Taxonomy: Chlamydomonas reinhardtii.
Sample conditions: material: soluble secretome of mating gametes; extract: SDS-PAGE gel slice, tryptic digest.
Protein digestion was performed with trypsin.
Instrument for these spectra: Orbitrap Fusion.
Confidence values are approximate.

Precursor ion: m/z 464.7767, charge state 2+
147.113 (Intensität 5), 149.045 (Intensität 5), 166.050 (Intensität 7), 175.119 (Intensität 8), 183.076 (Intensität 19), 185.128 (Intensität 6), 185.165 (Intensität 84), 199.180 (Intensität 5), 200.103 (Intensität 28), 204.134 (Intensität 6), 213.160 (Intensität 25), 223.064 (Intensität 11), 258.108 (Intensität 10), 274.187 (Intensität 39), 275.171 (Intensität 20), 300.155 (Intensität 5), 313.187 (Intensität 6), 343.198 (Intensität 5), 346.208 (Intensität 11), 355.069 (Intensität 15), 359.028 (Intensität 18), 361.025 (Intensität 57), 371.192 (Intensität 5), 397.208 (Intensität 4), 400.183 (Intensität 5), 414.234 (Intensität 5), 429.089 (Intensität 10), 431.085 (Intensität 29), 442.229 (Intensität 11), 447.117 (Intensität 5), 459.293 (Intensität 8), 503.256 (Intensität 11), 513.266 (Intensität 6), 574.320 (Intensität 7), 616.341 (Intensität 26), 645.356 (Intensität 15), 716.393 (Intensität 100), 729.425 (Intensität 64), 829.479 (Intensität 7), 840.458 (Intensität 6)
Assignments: 147.113 y1 +K, 204.134 y2 +G, 275.171 y3 +A, 346.208 y4 +A, 459.293 y5 +I, 574.320 y6 +D, 645.356 y7 +A, 716.393 y8 +A, 829.479 y9 +I, 213.160 b2 +VI, 185.165 a2, 185.128 internal IA, 200.103 internal AAG, 258.108 internal AAD, 300.155 internal ADI, 313.187 internal IAAG, 371.192 internal IAAD
Leading candidate: VIAADIAAGK
Assignment confidence: 0.99
PTMs: none | Backbone bonds with an ion: 9 of 9 | Source protein: FAS1 domain-containing protein (CHLRE_06g278170v5, A0A2K3DP33) | Protein positions: 715-724 | Stretches of unproven order: none